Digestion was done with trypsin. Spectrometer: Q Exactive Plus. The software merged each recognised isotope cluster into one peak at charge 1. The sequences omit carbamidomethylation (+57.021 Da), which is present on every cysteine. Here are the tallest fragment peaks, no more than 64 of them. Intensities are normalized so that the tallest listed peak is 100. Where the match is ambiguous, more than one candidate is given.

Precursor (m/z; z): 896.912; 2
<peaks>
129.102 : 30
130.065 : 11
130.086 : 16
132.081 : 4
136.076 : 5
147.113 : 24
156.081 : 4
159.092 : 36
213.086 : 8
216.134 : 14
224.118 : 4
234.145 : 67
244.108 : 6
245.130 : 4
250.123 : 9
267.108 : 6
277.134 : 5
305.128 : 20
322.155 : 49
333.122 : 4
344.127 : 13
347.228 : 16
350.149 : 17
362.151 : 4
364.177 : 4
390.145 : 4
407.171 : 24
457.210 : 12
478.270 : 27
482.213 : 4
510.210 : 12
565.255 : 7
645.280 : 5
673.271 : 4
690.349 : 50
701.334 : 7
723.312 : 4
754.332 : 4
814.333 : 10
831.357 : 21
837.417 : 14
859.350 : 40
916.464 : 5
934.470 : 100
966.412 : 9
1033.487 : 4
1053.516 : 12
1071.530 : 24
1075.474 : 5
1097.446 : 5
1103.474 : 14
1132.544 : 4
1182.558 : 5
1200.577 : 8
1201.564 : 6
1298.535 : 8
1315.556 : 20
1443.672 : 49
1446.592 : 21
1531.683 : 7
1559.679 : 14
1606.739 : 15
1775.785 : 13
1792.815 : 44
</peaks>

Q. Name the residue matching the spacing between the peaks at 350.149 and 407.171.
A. Measured gap 57.022 versus residue mass 57.021: a match to glycine (G).

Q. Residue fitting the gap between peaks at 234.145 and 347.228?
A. The distance between the peaks is 113.083, which fits the residue mass of leucine or isoleucine (L/I), 113.084.

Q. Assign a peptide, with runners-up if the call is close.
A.
  WYGWEHPFPDMLSK - very high, 99%

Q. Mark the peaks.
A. y1-H2O (129.102) | y1-NH3 (130.086) | imm(Y) (136.076) | y1 (147.113) | imm(W) (159.092) | PD internal (213.086) | y2-H2O (216.134) | y2 (234.145) | GW internal (244.108) | PF internal (245.130) | EH internal (267.108) | a2 (322.155) | PDM internal (344.127) | y3 (347.228) | b2 (350.149) | b3 (407.171) | PFPD internal (457.210) | y4 (478.270) | GWEH internal (510.210) | y6 (690.349) | PFPDML internal (701.334) | a6 (831.357) | y7 (837.417) | b6 (859.350) | y8-H2O (916.464) | y8 (934.470) | y9-H2O (1053.516) | y9 (1071.530) | a8 (1075.474) | b8 (1103.474) | y10-H2O (1182.558) | y10 (1200.577) | b10 (1315.556) | y12 (1443.672) | b11 (1446.592) | a12 (1531.683) | b12 (1559.679) | y13 (1606.739) | precursor (1792.815)